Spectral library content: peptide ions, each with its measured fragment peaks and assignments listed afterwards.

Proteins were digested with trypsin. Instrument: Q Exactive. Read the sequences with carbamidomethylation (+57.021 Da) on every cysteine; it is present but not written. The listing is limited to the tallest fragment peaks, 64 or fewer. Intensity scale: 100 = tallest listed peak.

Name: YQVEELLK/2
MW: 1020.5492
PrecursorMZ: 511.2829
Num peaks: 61
72.081 8 immonium V
84.045 3 immonium E-H2O
84.081 7 immonium K-NH3
86.097 23 immonium L/I
91.055 2
101.071 2 immonium Q
102.056 3 immonium E
104.053 2
110.072 2
119.049 4
120.081 4
129.102 9 y1-H2O
130.086 5 y1-NH3
136.076 100 immonium Y
147.044 8
147.113 11 y1
175.120 2
181.061 2
181.097 26
183.113 4
200.140 2
201.124 2 int(VE-CO)
202.086 1
204.134 1
223.108 3
229.118 7 int(VE)
233.132 2
241.082 1 int(EE-H2O)
242.187 2 y2-H2O
243.135 2 int(EL)
258.077 4
259.092 7 int(EE)
260.197 10 y2
264.135 2 a2
275.102 6 b2-NH3
292.129 15 b2
340.150 3 int(VEE-H2O)
354.167 2 int(EEL-H2O)
358.161 18 int(VEE)
372.176 7 int(EEL)
373.281 6 y3
443.251 1
469.193 12
471.245 9 int(VEEL)
484.311 2 y4-H2O
486.223 2 int(QVEE)
502.324 7 y4
504.250 1
517.275 4
581.294 3
582.280 2
584.331 1
613.355 2 y5-H2O
631.366 13 y5
651.315 1
680.335 1
730.435 37 y6
767.369 6
840.484 9 y7-H2O
841.469 15 y7-NH3
858.494 4 y7
Confidence in the match: 0.99

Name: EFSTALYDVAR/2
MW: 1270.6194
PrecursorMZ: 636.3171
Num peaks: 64
133.043 19
136.076 8 immonium Y
145.097 8
147.113 30
171.077 7
173.092 9
175.119 11 y1
186.091 14
201.123 30
204.102 8
229.119 6
231.113 90
242.114 4
249.124 67 a2
259.108 37 b2-H2O
262.086 11
274.122 5
276.172 8
277.120 6 b2
288.119 4
290.080 14
294.181 61
345.224 21 y3
346.141 10 b3-H2O
374.135 20
387.099 5
405.108 21
405.214 20
411.167 16
415.182 3
423.224 13
429.178 11
460.252 11 y4
500.215 7
543.278 7
556.260 9
593.330 41
623.315 51 y5
630.218 4
631.304 21 b6-H2O
690.348 4
691.791 3
692.286 8
703.312 6
708.356 30
736.400 58 y6
807.438 54 y7
818.329 4
836.453 14
908.485 26 y8
929.367 4
959.491 9
978.365 8
995.515 63 y9
996.484 58
1093.502 4
1107.416 12
1111.509 39
1222.536 21
1240.548 25
1273.554 15
1400.583 100
1513.667 14
1628.691 20
Confidence in the match: 0.99

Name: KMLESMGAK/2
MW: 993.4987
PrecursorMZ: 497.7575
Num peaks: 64
70.066 32
72.082 40
74.394 3
75.687 3
82.224 3
82.311 3
84.045 6 immonium E-H2O
84.081 100 immonium K-NH3
86.097 58 immonium L/I
87.056 5
101.071 4
101.108 5 a1
104.053 6 immonium M
110.072 17
120.081 15
129.102 85 y1-H2O
130.086 14 y1-NH3
136.076 6
143.147 4
147.113 35 y1
155.082 5
167.118 4
169.097 4
171.076 4
173.128 4
175.119 10
187.109 4
199.108 4
215.122 5
218.150 3 y2
226.155 17
237.124 12
244.166 35
254.150 3
264.280 5
268.566 4
272.125 4
275.172 6 y3
283.178 8
301.187 27
315.239 3
327.042 3
344.604 4
378.182 6
391.188 3
391.210 8
391.236 16
391.271 21
391.317 6
406.213 4 y4
430.711 4
436.295 4
439.711 4
479.231 4
480.283 36
493.244 7 y5
501.803 4
651.188 5
668.378 5
692.341 5
707.978 5
733.215 6
735.369 44 y7
866.407 34 y8
Confidence in the match: 0.99

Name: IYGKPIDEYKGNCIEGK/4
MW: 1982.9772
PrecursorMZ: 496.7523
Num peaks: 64
137.078 4
141.102 4
147.113 13 y1
166.061 7
169.097 5
175.119 8
183.150 30 int(PI-CO)
185.165 4
186.124 36 y2-H2O
187.144 20
199.181 4
200.007 5
204.134 29 y2
207.124 4
211.144 10 int(PI)
215.139 3
217.082 6 int(DE-CO)
235.119 13
245.077 9 int(DE)
249.160 18 a2
304.163 4
315.166 16 y3-H2O
326.171 18 int(PID)
329.182 4
332.103 4 int(GNC)
333.177 8 y3
349.187 4 int(YGK)
446.261 5 y4
455.214 17 int(PIDE)
559.321 3 b5
581.782 4
588.345 4
590.282 10 y10-H2O++
606.291 6 y5
618.275 9 int(PIDEY)
637.307 3
676.407 4
694.328 7
702.325 4 y6-H2O
702.391 10
720.332 7 y6
743.366 4
746.373 9 int(PIDEYK)
748.395 4
759.412 62
769.392 4
777.357 60 y7
777.450 15
803.392 9
807.414 6
858.391 9
896.470 35
905.452 24 y8
906.458 50
989.438 5
1068.514 19 y9
1077.467 4
1090.477 3
1197.552 8 y10
1312.583 59 y11
1319.594 4
1425.669 28 y12
1504.696 5
1522.721 100 y13
Confidence in the match: 0.99

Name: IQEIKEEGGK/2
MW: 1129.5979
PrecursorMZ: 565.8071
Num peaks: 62
79.874 3
80.591 4
84.045 7 immonium E-H2O
84.081 81 immonium K-NH3
86.097 99 immonium L/I
90.025 3
92.334 3
101.072 6 immonium Q
101.108 7 immonium K
102.055 3 immonium E
106.685 3
110.072 5
129.103 100 y1-H2O
130.086 12 y1-NH3
130.633 3
131.118 22
133.043 2
147.113 16 y1
151.345 4
167.628 3
175.119 4
183.150 7
204.135 3 y2
213.921 3
216.099 5
225.124 14 b2-NH3
226.119 2
229.045 3
231.812 4
233.661 4
240.136 3
242.150 26 b2
243.135 3 int(EI)
258.108 4 int(QE)
261.157 18 y3
268.968 4
302.921 3
345.220 4
371.193 23 b3
372.190 3 y4-H2O
389.214 6
390.201 4 y4
397.301 5
397.328 9
397.359 7
460.252 9
491.754 6
500.260 19 y9-H2O++
500.753 33 y9-NH3++
519.242 25 y5
589.295 6
590.759 6
611.301 6
647.337 26 y6
760.421 23 y7
871.454 20 y8-H2O
889.458 78 y8
902.456 38
904.461 10
914.432 8
1000.495 9 y9-NH3
1001.511 10
Confidence in the match: 0.99